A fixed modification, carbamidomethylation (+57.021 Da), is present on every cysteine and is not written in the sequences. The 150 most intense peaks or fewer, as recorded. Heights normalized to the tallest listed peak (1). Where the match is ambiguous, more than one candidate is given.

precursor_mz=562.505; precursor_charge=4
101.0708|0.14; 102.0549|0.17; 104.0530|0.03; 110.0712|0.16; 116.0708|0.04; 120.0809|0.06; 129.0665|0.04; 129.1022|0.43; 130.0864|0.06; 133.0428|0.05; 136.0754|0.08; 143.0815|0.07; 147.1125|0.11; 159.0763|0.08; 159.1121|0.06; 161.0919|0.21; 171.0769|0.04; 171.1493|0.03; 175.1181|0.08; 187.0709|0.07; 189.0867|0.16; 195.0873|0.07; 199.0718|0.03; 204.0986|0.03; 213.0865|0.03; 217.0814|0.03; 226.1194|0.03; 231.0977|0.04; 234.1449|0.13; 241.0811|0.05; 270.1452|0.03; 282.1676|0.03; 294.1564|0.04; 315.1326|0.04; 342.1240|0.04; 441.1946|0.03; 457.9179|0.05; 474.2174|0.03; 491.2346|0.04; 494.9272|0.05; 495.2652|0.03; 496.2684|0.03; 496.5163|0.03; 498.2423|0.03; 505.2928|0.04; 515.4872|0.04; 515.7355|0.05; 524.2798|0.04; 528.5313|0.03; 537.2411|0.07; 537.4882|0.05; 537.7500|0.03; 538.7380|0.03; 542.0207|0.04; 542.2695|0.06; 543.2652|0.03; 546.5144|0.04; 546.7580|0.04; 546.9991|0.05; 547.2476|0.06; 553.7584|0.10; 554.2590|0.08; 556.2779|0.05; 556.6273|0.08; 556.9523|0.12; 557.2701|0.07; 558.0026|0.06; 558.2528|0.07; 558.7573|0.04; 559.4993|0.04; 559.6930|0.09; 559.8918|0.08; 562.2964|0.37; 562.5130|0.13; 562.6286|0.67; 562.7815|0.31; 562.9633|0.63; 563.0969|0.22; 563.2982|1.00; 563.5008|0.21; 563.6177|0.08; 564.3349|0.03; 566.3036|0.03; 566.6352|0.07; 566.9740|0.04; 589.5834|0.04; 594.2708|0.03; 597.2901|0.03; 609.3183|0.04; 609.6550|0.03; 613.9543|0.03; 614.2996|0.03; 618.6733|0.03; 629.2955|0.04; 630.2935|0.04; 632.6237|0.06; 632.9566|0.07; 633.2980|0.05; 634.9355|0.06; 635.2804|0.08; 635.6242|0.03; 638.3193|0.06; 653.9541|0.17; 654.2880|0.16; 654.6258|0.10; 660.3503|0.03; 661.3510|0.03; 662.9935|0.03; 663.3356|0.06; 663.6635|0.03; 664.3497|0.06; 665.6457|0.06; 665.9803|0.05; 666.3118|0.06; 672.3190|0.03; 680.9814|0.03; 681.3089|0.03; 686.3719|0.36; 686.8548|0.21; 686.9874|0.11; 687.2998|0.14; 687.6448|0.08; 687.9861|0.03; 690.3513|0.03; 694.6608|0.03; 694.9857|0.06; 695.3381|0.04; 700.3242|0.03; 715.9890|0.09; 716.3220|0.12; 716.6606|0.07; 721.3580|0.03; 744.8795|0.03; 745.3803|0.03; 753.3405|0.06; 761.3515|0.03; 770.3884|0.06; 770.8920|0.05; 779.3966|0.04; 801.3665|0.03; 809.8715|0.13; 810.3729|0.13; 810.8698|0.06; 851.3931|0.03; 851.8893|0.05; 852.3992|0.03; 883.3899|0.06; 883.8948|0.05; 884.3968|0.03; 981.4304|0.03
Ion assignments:
ion	m/z
y(1) +K	147.1125
y(2) +S	234.1449
y(5) +FQE	638.3193
y(6) +D	753.3405
y(8)^2 +GH	474.2174
y(9)^2 +E	538.7380
y(13)^2	761.3515
y(14)^2 +P	809.8715
y(15)^2 +M[Oxidation]	883.3899
y(17)^3 +GH	653.9541
y(18)^4 +V	515.4872
y(19)^3 +S	715.9890
b(2) +TS	189.0867
b(15)^3	537.2411
y(1)-18	129.1022
y(1)-17	130.0864
y(14)-17^2	801.3665
y(15)-64^2	851.3931
b(2)-18	171.0769
b(3)-18	270.1452
a(2)	161.0919
precursor-18^4	558.0026
precursor-17^4	558.2528
internal-VGH	294.1564
internal-GHM[Oxidation]	342.1240
internal-VGHM[Oxidation]	441.1946
internal-PSTKEE	672.3190
imm. Q	101.0708
imm. E	102.0549
imm. M	104.0530
imm. H	110.0712
imm. F	120.0809
y(18)^4 M+1	515.7355
y(17)^3 M+1	654.2880
y(17)^3 M+2	654.6258
y(19)^3 M+1	716.3220
y(19)^3 M+2	716.6606
y(14)^2 M+1	810.3729
y(14)^2 M+2	810.8698
y(15)-64^2 M+1	851.8893
y(15)^2 M+1	883.8948
y(15)^2 M+2	884.3968
Candidate peptides:
1. TSVGHM[Oxidation]PSTKEEGHDFQESK | 98%
Modified residues: oxidation on M6
Molecular formula: C93H143N27O36S
Calculated monoisotopic mass: 2245.9910 Da
Intensity explained: 29%
Bond coverage: 12 of 19
Observed mass: 2245.991 Da

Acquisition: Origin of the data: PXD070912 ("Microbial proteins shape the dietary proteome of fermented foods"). Experimental condition: material: tempeh; extract: SDS lysate, S-Trap tryptic peptides. Proteins were proteolysed with trypsin. The fragmentation method was HCD, and the measurements were made on Orbitrap Exploris 480.